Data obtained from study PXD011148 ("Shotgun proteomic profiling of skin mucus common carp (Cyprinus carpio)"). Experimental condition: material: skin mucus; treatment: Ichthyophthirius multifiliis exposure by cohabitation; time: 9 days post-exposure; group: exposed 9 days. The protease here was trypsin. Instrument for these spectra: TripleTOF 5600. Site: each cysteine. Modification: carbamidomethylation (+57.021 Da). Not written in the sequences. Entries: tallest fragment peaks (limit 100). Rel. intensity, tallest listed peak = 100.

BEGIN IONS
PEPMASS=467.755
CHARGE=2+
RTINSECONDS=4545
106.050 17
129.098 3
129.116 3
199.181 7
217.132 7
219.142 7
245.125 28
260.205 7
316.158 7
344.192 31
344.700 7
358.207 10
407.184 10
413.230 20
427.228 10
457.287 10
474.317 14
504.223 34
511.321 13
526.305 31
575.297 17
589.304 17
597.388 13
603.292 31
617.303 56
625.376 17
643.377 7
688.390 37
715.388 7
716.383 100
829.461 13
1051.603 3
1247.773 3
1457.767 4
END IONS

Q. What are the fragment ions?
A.
- 106.050: y1 +S
- 358.207: b3 +IPF
- 457.287: b4 +V
- 617.303: b5 +C
- 716.383: b6 +V
- 829.461: b7 +I
- 504.223: internal PFVC
- 603.292: internal PFVCV

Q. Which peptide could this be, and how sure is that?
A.
1. IPFVCVIS [95%]

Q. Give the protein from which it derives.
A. C-type lectin domain-containing protein (A0A8C2BE98), residues 139 to 146 (other genes whose proteins hold it: 2).

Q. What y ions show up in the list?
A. y1.

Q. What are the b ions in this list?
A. b3, b4, b5, b6 and b7.

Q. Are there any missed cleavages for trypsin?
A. Missed sites: 0.